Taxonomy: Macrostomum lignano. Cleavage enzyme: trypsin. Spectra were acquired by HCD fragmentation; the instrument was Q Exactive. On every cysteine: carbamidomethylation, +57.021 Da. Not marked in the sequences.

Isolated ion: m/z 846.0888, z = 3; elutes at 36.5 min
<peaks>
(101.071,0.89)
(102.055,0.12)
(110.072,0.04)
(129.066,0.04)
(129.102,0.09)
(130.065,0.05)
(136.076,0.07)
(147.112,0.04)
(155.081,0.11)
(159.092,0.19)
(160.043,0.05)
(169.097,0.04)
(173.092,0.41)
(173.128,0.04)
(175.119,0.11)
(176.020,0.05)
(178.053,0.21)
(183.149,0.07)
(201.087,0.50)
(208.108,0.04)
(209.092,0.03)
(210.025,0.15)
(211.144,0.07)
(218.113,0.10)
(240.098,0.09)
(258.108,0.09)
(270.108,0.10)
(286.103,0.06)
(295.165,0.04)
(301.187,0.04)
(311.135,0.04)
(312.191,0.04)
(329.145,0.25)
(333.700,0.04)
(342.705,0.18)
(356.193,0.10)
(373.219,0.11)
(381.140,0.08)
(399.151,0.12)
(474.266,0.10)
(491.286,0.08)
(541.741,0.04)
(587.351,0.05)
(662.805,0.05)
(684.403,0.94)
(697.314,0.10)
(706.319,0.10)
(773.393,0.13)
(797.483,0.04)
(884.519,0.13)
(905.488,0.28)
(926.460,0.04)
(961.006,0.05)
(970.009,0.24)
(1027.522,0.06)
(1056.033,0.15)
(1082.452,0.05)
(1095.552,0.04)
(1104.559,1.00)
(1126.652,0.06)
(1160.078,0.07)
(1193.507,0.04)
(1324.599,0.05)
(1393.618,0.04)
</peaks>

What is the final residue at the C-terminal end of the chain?
R, arginine.

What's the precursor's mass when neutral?
A neutral mass of 2535.245 Da follows from (m/z − 1.00728) × 3.

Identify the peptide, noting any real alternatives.
AEQPGDEPLSRDDLESIPLTPTR
How sure: confident
Also possible: none

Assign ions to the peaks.
175.12: y1, 373.22: y3, 474.27: y4, 587.35: y5, 684.40: y6, 342.71: y6++, 797.48: y7, 884.52: y8, 1126.65: y10, 905.49: y16++, 970.01: y17++, 1027.52: y18++, 1056.03: y19++, 1104.56: y20++, 201.09: b2, 329.15: b3, 356.19: y3-NH3, 333.70: y6-H2O++, 961.01: y17-H2O++, 1095.55: y20-H2O++, 1160.08: y21-NH3++, 311.14: b3-H2O, 173.09: a2, 155.08: internal-PG, 183.15: internal-PL-CO, 211.14: internal-PL, 240.10: internal-EQ-H2O, 258.11: internal-EQ, 270.11: internal-PGD, 312.19: internal-PLT, 399.15: internal-PGDE, 101.07: imm Q, 102.06: imm E

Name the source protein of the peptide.
Adhesion protein 2 (A0A411ACY6), residues 2052 to 2074 (other genes whose proteins hold it: 6).

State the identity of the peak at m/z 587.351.
That's y5 at m/z 587.351, in other words the last 5 residues (LTPTR), charge 1+.

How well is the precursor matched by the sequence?
The deviation from the calculated m/z of 846.0890 is -0.3 ppm.